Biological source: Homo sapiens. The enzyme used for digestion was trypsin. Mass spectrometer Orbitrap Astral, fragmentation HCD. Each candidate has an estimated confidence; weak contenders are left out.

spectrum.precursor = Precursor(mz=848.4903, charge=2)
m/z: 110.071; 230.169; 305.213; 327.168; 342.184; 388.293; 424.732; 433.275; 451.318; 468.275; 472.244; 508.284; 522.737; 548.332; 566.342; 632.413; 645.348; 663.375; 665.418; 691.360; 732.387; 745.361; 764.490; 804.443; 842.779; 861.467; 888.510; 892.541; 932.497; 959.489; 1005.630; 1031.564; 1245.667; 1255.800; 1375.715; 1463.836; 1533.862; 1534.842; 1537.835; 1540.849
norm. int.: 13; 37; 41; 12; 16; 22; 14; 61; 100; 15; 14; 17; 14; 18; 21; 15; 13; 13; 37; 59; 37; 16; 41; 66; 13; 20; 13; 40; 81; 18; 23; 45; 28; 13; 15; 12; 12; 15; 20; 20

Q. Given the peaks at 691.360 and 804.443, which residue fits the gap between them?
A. Between the peaks lies a gap of 113.083, matching leucine or isoleucine (L/I), for which the residue mass is 113.084.

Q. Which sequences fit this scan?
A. [TMTpro]-QEELGAVVDK[TMTpro] - very strong, 99%

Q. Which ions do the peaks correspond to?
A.
451.32: y1
566.34: y2
665.42: y3
764.49: y4
892.54: y6
1005.63: y7
433.28: b1
691.36: b3
804.44: b4
861.47: b5
932.50: b6
1031.56: b7
1245.67: b9
548.33: y2-H2O
663.38: a3
305.21: tag ion

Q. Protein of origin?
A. Huntingtin-interacting protein 1-related protein (HIP1R, O75146), residues 776 to 785.

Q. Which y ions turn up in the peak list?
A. y1, y2, y3, y4, y6 and y7.

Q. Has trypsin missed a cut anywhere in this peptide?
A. No.